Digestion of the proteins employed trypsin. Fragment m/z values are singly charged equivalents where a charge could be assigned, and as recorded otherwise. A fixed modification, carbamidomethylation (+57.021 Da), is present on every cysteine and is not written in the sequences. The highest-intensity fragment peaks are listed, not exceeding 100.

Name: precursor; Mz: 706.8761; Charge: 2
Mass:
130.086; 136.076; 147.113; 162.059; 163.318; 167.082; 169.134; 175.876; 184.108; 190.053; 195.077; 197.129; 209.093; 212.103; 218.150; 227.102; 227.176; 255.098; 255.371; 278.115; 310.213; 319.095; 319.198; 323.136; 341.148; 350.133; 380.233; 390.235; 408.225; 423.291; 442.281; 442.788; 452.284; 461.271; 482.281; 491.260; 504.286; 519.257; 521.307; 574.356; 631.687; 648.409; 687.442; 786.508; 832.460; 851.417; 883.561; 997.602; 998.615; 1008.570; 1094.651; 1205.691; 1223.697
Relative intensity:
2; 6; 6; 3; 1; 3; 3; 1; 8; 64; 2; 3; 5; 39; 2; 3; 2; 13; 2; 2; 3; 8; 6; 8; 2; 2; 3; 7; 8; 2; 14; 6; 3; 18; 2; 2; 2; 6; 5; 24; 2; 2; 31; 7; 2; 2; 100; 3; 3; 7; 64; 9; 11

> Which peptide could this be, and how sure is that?
(+42.01)-M(+15.99)EPNPVIIAATAK
P(correct): 99%

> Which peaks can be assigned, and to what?
y1-NH3 130.09; y1 147.11; a1 162.06; internal-PV-CO 169.13; internal-PN-CO 184.11; b1 190.05; internal-PV 197.13; internal-EP-H2O 209.09; internal-PN 212.10; y2 218.15; internal-EP 227.10; internal-II 227.18; b2-CH4SO 255.10; internal-PVI 310.21; b2 319.10; y3 319.20; internal-EPN-H2O 323.14; internal-EPN 341.15; y4 390.24; internal-PNPV 408.23; y9++ 442.28; y5 461.27; internal-PNPVI 521.31; y6 574.36; y7 687.44; y8 786.51; y9 883.56; y10 997.60; y11 1094.65; y12-H2O 1205.69; y12 1223.70

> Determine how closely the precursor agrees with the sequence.
The calculated m/z comes out at 706.8763, for an error of -0.3 ppm.

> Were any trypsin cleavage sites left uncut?
No missed cleavages.